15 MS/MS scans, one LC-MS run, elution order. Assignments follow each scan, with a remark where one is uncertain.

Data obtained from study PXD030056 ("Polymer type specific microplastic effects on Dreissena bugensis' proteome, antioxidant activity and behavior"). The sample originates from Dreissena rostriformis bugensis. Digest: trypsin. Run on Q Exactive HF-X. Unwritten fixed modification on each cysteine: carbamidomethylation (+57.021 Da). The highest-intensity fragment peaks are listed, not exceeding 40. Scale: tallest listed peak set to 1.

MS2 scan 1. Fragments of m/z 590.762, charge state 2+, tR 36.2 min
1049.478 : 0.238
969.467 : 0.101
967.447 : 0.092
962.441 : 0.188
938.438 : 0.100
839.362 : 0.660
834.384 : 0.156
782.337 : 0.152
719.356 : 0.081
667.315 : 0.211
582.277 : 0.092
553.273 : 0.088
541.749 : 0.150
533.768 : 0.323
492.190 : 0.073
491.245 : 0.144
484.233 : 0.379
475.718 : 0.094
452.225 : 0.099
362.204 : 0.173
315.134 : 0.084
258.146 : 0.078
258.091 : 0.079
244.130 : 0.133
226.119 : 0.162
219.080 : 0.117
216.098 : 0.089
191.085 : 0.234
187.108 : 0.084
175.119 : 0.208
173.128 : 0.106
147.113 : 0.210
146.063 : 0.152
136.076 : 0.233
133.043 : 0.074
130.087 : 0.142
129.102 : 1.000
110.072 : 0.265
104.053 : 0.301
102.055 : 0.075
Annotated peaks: 147.113 is y1+ +K; 362.204 is y3+ +SQ; 491.245 is y4+ +E; 719.356 is y6+ +EV; 834.384 is y7+ +D; 962.441 is y9+ +GA; 1049.478 is y10+ +S; 219.080 is b2+ +MS; 129.102 is y1-H2O+; 130.087 is y1-NH3+; 258.146 is y2-NH3+; 258.091 is b3-H2O+; 191.085 is a2+; 216.098 is internal SGA; 102.055 is immonium E; 104.053 is immonium M
Peptide candidates: {"MSGADEVESQK": "almost certain, 99%"}

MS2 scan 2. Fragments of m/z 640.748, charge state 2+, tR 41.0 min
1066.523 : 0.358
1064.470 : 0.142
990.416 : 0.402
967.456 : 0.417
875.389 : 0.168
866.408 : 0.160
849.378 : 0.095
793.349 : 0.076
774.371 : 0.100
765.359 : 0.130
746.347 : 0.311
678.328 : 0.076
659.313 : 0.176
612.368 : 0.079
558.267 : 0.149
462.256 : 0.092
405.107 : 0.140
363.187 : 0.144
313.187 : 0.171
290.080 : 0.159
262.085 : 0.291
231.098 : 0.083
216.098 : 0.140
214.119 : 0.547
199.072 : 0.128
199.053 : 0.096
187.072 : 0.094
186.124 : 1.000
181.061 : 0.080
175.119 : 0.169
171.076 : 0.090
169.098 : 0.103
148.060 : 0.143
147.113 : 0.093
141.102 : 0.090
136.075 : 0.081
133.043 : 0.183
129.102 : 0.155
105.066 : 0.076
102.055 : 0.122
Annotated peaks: 175.119 is y1+ +R; 558.267 is y4+ +GYY; 659.313 is y5+ +T; 746.347 is y6+ +S; 875.389 is y7+ +E; 990.416 is y8+ +D; 290.080 is b2+ +CE; 405.107 is b3+ +D; 133.043 is a1+; 262.085 is a2+; 102.055 is immonium E; 136.075 is immonium Y
Peptide candidates: {"CEDESTGYYR with an M+1 precursor": "almost certain, 99%"}

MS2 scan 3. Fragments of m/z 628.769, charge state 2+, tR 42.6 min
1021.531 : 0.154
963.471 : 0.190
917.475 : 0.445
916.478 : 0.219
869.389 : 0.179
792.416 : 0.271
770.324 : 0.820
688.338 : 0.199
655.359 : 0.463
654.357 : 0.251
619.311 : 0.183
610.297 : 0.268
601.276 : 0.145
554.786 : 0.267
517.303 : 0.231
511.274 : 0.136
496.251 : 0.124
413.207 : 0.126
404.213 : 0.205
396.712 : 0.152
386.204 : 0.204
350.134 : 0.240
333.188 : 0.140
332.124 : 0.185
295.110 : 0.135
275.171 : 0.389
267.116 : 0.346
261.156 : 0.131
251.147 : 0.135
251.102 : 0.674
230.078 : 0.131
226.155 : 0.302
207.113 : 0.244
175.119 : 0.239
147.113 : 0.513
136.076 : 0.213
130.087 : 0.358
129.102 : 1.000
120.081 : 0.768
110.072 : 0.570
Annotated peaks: 175.119 is y1+ +R; 333.188 is y3+ +AS; 496.251 is y4+ +Y; 610.297 is y5+ +N; 770.324 is y6+ +C; 869.389 is y7+ +V; 136.076 is immonium Y
Peptide candidates: {"GTDNVCNYASR": "almost certain, 99%"}

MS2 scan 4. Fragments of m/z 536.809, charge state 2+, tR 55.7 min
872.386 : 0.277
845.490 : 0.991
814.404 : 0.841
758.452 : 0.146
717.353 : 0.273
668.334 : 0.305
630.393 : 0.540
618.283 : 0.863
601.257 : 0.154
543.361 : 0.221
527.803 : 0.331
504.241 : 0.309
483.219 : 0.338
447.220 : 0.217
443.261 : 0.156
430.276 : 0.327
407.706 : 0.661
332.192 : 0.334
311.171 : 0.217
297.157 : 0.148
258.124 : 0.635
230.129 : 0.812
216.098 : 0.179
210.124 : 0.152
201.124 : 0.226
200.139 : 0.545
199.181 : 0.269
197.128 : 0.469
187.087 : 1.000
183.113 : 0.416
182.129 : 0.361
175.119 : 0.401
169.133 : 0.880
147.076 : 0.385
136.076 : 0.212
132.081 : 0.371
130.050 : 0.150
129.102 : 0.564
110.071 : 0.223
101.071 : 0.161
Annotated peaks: 175.119 is y1+ +R; 430.276 is y4+ +AIA; 543.361 is y5+ +L; 630.393 is y6+ +S; 758.452 is y7+ +Q; 845.490 is y8+ +S; 210.124 is b2-H2O+; 297.157 is b3-H2O+; 101.071 is a1+; 200.139 is a2+; 527.803 is parent-H2O++
Peptide candidates: {"QVSQSLAIAR": "almost certain, 99%"}

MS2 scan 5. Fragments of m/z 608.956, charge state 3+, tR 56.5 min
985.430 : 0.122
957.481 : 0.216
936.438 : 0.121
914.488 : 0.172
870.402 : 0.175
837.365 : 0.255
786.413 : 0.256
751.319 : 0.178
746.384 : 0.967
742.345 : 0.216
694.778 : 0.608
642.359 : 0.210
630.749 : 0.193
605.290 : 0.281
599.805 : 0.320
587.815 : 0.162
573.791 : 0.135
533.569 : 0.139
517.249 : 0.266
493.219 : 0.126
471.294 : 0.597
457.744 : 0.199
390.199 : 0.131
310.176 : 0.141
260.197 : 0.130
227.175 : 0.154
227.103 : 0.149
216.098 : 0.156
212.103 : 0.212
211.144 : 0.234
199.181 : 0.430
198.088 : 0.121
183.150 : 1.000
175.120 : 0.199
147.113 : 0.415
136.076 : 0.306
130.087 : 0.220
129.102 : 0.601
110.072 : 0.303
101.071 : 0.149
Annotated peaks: 147.113 is y1+ +K; 390.199 is y3+ +NE; 605.290 is y5+ +SQ; 742.345 is y6+ +H; 870.402 is y8+ +GA; 985.430 is y9+ +D; 493.219 is y9++; 630.749 is y11++ +CD; 694.778 is y13++ +GA; 751.319 is y14++ +I; 533.569 is y15+++ +P; 227.175 is b2+ +LL; 129.102 is y1-H2O+; 130.087 is y1-NH3+; 199.181 is a2+; 101.071 is immonium Q; 110.072 is immonium H
Peptide candidates: {"LLPIGACDDGAHSQNEK": "almost certain, 99%"}

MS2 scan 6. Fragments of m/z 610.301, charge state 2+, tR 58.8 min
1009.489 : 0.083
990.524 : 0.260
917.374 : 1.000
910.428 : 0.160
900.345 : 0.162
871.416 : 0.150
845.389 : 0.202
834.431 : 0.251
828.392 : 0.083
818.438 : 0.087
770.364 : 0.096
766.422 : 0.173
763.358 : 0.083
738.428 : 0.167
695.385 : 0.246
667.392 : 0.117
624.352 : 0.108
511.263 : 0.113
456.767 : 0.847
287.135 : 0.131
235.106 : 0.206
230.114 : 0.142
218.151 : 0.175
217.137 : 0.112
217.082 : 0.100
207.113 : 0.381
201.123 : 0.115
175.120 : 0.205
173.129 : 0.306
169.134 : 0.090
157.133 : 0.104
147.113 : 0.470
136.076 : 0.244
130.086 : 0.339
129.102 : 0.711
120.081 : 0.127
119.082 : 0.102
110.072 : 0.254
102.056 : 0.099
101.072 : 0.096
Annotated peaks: 147.113 is y1+ +K; 770.364 is y6+; 871.416 is y7+ +T; 235.106 is b2+ +SF; 129.102 is y1-H2O+; 130.086 is y1-NH3+; 207.113 is a2+; 102.056 is immonium E; 110.072 is immonium H; 120.081 is immonium F
Peptide candidates: {"SFLTHEDLEK with an M+1 precursor": "more likely than not, 75%", "none of these": "less likely, 25%"}

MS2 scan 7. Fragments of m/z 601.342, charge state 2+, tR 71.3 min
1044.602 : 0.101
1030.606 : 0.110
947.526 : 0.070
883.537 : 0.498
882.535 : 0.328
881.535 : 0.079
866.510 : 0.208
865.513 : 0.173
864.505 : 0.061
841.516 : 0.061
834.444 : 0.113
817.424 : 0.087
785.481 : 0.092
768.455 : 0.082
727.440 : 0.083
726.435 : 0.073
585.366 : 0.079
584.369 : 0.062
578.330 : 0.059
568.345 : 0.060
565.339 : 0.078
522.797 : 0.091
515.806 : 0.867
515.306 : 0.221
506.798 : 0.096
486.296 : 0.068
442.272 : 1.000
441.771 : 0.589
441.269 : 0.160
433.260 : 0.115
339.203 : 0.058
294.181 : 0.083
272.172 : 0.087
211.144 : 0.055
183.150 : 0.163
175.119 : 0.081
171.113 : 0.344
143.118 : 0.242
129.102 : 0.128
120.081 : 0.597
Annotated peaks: 294.181 is y2+ +FK; 578.330 is y5+ +GQV; 834.444 is y7+ +QQ; 947.526 is y8+ +L; 1044.602 is y9+ +P; 522.797 is y9++; 817.424 is y7-NH3+; 129.102 is a2+; 120.081 is immonium F
Peptide candidates: {"GVPLQQGQVFK with an M+1 precursor": "highly likely, 85%", "none of these": "less likely, 15%"}

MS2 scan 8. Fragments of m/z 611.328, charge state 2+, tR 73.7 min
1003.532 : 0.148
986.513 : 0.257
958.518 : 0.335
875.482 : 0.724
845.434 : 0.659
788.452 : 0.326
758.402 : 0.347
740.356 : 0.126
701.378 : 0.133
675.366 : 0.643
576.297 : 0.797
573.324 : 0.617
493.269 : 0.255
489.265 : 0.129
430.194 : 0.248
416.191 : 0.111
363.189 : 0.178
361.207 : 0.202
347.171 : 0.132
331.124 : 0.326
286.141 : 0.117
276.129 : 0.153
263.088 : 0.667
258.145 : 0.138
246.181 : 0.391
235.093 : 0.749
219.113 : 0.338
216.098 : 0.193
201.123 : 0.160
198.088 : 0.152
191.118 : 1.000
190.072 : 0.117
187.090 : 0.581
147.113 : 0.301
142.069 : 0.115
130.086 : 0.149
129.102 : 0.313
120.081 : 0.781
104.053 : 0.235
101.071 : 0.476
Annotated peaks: no ion series assigned
Peptide candidates: not identified

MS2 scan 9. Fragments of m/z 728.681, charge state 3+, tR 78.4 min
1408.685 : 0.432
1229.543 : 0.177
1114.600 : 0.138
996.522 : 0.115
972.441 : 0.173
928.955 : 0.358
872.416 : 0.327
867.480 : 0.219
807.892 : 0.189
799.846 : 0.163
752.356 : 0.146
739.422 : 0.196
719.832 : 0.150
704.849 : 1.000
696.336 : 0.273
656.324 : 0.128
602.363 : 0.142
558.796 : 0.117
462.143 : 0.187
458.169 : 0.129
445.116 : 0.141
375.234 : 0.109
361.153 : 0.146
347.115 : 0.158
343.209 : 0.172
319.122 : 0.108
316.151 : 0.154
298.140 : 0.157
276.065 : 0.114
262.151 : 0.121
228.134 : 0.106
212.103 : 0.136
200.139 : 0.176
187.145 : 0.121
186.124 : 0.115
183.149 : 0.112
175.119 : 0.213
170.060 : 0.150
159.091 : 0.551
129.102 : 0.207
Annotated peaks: 175.119 is y1+ +R; 262.151 is y2+ +S; 375.234 is y3+ +I; 602.363 is y5+ +QV; 739.422 is y6+ +H; 867.480 is y8+ +GA; 996.522 is y9+ +E; 656.324 is y12++ +NSN; 1408.685 is y13+ +P; 704.849 is y13++; 347.115 is b2+ +WC; 462.143 is b3+ +D; 696.336 is y13-NH3++; 319.122 is a2+; 200.139 is internal QV-CO; 212.103 is internal PN; 228.134 is internal QV; 276.065 is internal CD; 298.140 is internal DVT-H2O; 316.151 is internal DVT; 159.091 is immonium W
Peptide candidates: {"WCDVTIPNSNEGAHQVISR with an M+1 precursor": "almost certain, 99%"}

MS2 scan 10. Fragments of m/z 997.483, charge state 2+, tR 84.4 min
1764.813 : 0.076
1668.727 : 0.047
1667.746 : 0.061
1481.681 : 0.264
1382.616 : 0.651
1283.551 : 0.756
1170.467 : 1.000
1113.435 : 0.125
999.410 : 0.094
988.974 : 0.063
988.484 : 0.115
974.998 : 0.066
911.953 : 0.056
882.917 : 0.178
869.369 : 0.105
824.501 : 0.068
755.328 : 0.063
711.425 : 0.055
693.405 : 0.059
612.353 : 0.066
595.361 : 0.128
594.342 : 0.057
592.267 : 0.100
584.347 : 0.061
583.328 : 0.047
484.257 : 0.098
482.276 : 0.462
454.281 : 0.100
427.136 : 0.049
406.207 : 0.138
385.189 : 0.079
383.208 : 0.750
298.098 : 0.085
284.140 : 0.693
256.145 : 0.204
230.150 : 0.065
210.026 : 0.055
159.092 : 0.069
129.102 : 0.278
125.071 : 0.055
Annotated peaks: no ion series assigned
Peptide candidates: not identified

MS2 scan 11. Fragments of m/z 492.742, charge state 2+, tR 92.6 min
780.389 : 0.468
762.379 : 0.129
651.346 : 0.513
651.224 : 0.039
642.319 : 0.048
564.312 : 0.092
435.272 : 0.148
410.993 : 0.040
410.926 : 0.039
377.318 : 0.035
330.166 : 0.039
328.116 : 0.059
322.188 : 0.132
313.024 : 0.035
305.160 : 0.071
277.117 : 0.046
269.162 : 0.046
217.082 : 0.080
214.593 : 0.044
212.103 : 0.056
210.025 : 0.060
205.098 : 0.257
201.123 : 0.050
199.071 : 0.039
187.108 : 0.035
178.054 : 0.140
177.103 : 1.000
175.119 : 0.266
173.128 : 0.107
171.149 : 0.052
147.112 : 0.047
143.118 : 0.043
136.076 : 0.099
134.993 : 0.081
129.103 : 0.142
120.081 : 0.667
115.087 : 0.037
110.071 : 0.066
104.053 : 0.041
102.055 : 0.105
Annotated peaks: 175.119 is y1+ +R; 322.188 is y2+ +F; 435.272 is y3+ +L; 564.312 is y4+ +E; 651.346 is y5+ +S; 780.389 is y6+ +E; 205.098 is b2+ +GF; 305.160 is y2-NH3+; 762.379 is y6-H2O+; 177.103 is a2+; 199.071 is internal ES-H2O; 217.082 is internal ES; 277.117 is internal FE; 330.166 is internal SEL; 102.055 is immonium E; 120.081 is immonium F
Peptide candidates: {"GFESELFR": "almost certain, 99%"}

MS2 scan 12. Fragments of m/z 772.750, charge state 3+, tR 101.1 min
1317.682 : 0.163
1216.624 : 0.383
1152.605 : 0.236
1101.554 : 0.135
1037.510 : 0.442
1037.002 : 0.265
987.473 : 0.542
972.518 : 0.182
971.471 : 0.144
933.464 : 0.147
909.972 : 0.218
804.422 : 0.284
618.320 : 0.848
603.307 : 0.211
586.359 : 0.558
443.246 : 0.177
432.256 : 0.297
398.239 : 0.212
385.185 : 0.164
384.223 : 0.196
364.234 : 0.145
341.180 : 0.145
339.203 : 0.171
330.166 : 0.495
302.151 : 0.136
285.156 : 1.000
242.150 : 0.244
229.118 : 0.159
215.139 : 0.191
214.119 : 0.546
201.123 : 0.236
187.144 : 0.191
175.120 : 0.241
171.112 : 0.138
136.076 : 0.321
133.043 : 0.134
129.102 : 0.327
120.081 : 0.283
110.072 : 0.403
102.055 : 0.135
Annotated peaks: 586.359 is y5+; 1216.624 is y11+; 1317.682 is y12+ +T; 909.972 is y17++; 214.119 is b2+ +VN; 285.156 is b3+ +A; 384.223 is b4+ +V; 129.102 is y1-H2O+; 1101.554 is y10-H2O+; 302.151 is internal PGF; 341.180 is internal PDK; 398.239 is internal NAVL; 120.081 is immonium F
Peptide candidates: {"VNAVLPGFTVTPM[Oxidation]TDAVPDKVK with an M+1 precursor": "more likely than not, 80%", "VNAVLPGFTVTP[Oxidation]MTDAVPDKVK with an M+1 precursor": "less likely, 10%"}
The fragments leave the site open.

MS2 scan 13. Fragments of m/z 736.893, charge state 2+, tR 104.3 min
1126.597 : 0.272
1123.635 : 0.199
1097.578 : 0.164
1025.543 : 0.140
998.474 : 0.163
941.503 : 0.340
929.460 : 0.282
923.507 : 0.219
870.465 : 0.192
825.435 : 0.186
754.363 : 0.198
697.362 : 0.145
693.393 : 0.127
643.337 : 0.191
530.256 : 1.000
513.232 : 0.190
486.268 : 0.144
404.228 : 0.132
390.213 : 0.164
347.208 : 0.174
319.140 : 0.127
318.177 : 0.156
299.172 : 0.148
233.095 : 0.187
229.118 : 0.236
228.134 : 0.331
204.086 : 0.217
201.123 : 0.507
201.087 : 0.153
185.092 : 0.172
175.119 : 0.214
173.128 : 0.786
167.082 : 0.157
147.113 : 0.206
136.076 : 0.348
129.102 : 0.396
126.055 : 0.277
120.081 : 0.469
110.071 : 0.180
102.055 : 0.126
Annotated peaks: 147.113 is y1+ +K; 318.177 is y3+ +NG; 530.256 is y5+ +PD; 643.337 is y6+ +L; 870.465 is y8+ +VQ; 941.503 is y9+ +A; 228.134 is b3+ +LGG; 129.102 is y1-H2O+; 513.232 is y5-NH3+; 299.172 is internal AVQ; 319.140 is internal GGFG; 120.081 is immonium F
Peptide candidates: {"LGGFGVAVQLPDNGK with an M+1 precursor": "highly likely, 90%"}

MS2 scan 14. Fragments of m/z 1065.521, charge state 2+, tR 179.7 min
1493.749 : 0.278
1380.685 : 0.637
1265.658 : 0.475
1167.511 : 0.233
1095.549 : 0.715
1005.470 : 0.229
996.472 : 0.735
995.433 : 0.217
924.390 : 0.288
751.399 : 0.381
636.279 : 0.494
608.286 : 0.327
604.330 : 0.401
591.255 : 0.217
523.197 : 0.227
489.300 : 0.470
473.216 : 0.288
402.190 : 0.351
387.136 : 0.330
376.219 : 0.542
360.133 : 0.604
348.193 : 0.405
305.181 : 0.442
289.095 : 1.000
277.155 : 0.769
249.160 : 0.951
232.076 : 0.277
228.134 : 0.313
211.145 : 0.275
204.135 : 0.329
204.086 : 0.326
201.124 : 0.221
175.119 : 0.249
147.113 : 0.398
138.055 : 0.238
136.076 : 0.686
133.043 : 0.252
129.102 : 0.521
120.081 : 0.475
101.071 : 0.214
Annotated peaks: 147.113 is y1+ +K; 204.135 is y2+ +G; 305.181 is y3+ +T; 376.219 is y4+ +A; 489.300 is y5+ +I; 604.330 is y6+ +D; 751.399 is y7+ +F; 996.472 is y9+ +NM; 1095.549 is y10+ +V; 1265.658 is y12+ +GI; 1380.685 is y13+ +D; 277.155 is b2+ +YI; 348.193 is b3+ +A; 636.279 is b6+ +CGA; 129.102 is y1-H2O+; 249.160 is a2+; 608.286 is a6+; 232.076 is internal AC; 289.095 is internal ACG; 360.133 is internal ACGA; 120.081 is immonium F; 133.043 is immonium C(cam); 136.076 is immonium Y
Peptide candidates: {"YIACGAIDGIVNMFDIATGK with an M+1 precursor": "almost certain, 99%"}

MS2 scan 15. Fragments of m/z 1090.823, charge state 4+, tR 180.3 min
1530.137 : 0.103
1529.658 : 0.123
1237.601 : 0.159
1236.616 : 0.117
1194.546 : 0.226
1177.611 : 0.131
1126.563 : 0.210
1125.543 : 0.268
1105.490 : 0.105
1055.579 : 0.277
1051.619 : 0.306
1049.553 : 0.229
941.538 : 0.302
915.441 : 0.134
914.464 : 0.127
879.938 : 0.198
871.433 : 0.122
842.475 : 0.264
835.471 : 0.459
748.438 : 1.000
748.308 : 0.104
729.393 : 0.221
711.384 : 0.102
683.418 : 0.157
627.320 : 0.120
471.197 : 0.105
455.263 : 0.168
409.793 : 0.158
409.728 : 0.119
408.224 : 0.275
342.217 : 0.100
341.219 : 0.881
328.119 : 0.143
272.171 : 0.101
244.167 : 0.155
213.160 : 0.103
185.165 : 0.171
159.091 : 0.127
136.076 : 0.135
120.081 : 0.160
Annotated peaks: 244.167 is y2+ +PK; 341.219 is y3+ +P; 455.263 is y4+ +N; 748.438 is y7+ +PPV; 729.393 is b6+; 711.384 is b6-H2O+; 408.224 is internal VNPP; 120.081 is immonium F; 136.076 is immonium Y
Peptide candidates: {"THLYTLVVNPDNTFEVLIDNSVVNSGSLLQDVNPPVNPPK with an M+1 precursor": "about even, 45%", "none of these": "about even, 55%"}